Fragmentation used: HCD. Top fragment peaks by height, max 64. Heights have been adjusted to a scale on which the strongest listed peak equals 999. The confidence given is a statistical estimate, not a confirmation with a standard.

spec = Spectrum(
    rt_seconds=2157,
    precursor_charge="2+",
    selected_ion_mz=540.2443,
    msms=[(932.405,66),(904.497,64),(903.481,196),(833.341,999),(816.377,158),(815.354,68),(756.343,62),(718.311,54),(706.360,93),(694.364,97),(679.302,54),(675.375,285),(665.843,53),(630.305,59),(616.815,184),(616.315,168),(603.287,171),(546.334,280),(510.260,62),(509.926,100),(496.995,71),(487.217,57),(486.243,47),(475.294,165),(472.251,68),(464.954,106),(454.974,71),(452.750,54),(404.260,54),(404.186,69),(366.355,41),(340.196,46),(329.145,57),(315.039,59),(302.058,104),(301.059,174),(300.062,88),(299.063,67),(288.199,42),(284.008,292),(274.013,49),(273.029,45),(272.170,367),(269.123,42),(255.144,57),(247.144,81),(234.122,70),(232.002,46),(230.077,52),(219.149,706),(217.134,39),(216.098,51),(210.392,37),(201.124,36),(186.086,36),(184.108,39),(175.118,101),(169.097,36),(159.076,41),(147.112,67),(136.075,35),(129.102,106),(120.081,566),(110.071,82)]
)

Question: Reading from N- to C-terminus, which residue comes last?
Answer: R, arginine.

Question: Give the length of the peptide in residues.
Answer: 9 residues.

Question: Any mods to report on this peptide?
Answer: No modification to report.

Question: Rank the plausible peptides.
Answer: FVDDMAEPR [99%]

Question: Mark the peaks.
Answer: 833.341 -> y7, 219.149 -> a2, 120.081 -> imm(F), 272.170 -> y2, 603.287 -> y5, 175.118 -> y1, 247.144 -> b2, 472.251 -> y4, 932.405 -> y8, 255.144 -> y2-NH3, 718.311 -> y6

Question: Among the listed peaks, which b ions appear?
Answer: b2.

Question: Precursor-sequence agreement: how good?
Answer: The mass error is -1.2 ppm, as the calculated m/z is 540.2449.

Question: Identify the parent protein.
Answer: Cell cycle and apoptosis regulator protein 2 (CCAR2, Q8N163), residues 328 to 336.